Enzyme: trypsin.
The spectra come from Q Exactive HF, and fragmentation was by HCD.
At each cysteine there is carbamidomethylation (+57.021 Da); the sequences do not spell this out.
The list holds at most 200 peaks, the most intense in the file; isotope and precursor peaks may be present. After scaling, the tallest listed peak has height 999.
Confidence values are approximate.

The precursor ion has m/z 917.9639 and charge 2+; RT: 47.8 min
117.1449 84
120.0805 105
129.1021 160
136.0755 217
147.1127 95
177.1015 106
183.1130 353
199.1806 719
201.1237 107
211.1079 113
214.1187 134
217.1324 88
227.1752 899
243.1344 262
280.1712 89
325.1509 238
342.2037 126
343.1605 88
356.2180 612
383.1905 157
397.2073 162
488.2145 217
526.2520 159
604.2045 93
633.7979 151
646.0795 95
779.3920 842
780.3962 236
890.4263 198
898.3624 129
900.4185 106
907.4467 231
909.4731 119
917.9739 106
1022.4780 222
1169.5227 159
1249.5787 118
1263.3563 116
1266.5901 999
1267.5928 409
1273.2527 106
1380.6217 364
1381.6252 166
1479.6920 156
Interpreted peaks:
- 1266.5901: y11
- 227.1752: b2
- 779.3920: y7
- 199.1806: a2
- 356.2180: b3
- 1267.5928: y11 isotope
- 1380.6217: y12
- 243.1344: internal LE
- 325.1509: internal EVN-H2O
- 780.3962: y7 isotope
- 907.4467: y8
- 1022.4780: y9
- 488.2145: internal PFDQ
- 136.0755: imm. Y
- 890.4263: y8-NH3
- 1381.6252: y12 isotope
- 397.2073: y3
- 129.1021: y1-H2O
- 526.2520: y4
- 383.1905: internal PGVE
- 1479.6920: y13
- 633.7979: y11++
- 214.1187: internal VN
- 342.2037: internal LEV
- 1249.5787: y11-NH3
- 120.0805: imm. F
- 147.1127: y1
- 343.1605: internal EVN
Putative peptide: LLEVNPFDQPGVESYK
Match confidence: confident
PTMs: none; Formula: C84H127N19O27; Precursor error: -0.9 ppm; Intensity explained: 81%; Backbone bonds with an ion: 10 of 15; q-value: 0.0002; Measured neutral mass: 1833.913 Da